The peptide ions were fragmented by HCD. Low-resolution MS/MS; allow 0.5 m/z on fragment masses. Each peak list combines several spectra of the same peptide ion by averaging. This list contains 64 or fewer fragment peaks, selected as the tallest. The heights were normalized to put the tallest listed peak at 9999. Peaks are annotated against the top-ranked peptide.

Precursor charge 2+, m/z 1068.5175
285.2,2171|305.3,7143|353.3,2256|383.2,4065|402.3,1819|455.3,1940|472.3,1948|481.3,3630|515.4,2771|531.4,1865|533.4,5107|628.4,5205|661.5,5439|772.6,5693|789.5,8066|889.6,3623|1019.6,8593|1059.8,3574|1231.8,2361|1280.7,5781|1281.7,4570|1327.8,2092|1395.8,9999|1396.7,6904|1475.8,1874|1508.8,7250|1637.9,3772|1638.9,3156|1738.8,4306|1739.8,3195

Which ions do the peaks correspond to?
305.3 [y3], 402.3 [y4-H2O], 481.3 [b5-H2O], 515.4 [y5-H2O], 533.4 [y5], 628.4 [b6], 661.5 [y6], 789.5 [y7], 1019.6 [y9], 1059.8 [p-H2O(2+)], 1231.8 [b11-NH3], 1280.7 [y11], 1281.7 [y11+i], 1395.8 [y12], 1396.7 [y12+i], 1475.8 [b13], 1508.8 [y13], 1637.9 [y14], 1638.9 [y14+i], 1738.8 [y15], 1739.8 [y15+i]

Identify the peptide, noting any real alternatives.
#1 PTAQTEIDNFMVQQLDGTK - confident

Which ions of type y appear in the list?
y3, y5, y6, y7, y9, y11, y12, y13, y14 and y15.

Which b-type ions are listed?
b6 and b13.

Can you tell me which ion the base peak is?
The identity of the m/z 1395.8 peak is y12: the last 12 residues (DNFMVQQLDGTK), charge 1+.

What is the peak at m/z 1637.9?
The peak at m/z 1637.9 comes from y14, that is, the last 14 residues (EIDNFMVQQLDGTK), charge 1+.